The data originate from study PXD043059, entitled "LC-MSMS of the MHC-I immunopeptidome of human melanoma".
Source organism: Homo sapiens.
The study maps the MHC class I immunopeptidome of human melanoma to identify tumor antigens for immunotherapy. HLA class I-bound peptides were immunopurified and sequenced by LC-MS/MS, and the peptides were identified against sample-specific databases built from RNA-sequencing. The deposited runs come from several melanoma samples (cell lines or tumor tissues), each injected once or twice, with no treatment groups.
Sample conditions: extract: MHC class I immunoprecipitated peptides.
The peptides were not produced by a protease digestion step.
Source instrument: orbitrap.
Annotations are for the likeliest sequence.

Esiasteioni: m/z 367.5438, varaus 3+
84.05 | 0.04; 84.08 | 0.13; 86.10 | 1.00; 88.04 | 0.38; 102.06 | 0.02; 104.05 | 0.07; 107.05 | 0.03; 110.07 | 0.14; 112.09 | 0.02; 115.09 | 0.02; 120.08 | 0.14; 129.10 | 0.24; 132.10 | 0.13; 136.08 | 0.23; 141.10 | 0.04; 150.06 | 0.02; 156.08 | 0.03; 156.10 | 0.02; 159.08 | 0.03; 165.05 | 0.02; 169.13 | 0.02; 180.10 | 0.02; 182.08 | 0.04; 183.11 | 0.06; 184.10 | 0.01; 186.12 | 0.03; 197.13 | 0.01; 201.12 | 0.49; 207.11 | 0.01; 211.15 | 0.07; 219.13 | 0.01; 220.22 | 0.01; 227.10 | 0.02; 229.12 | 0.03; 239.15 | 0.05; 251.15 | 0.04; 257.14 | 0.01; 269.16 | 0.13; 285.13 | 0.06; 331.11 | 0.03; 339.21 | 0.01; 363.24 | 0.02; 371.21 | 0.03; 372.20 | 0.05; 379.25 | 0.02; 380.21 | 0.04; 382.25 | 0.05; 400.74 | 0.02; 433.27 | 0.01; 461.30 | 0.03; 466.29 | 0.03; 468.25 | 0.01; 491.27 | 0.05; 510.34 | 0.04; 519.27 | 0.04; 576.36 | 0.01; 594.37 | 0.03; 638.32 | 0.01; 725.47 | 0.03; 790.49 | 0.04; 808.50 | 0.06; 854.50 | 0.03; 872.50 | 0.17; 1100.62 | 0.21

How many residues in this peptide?
9 residues long.

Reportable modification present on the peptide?
Yes, this peptide has oxidation on M3.

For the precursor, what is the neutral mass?
With 1.00728 as the proton mass, (m/z − 1.00728) × 3 = 1099.610 Da.

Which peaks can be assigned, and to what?
132.10 -> y1, 269.16 -> y2, 382.25 -> y3, 510.34 -> y4, 725.47 -> y6, 363.24 -> y6++, 872.50 -> y7, 229.12 -> b2, 251.15 -> y2-H2O, 808.50 -> y7-CH4SO, 854.50 -> y7-H2O, 88.04 -> a1, 201.12 -> a2, 1100.62 -> precursor, 379.25 -> int(KIH), 84.08 -> imm(K-NH3), 86.10 -> imm(L/I), 104.05 -> imm(M), 110.07 -> imm(H)

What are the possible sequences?
1) DLM(ox)SKKIHL - confident, 99%

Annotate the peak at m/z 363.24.
Identity of m/z 363.24: y6++ - the last 6 residues (SKKIHL), charge 2+.

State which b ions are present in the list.
b2.

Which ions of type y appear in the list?
y1, y2, y3, y4, y6 and y7.

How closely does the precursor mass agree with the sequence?
That is an error of +3.3 ppm, since the calculated m/z is 367.5426.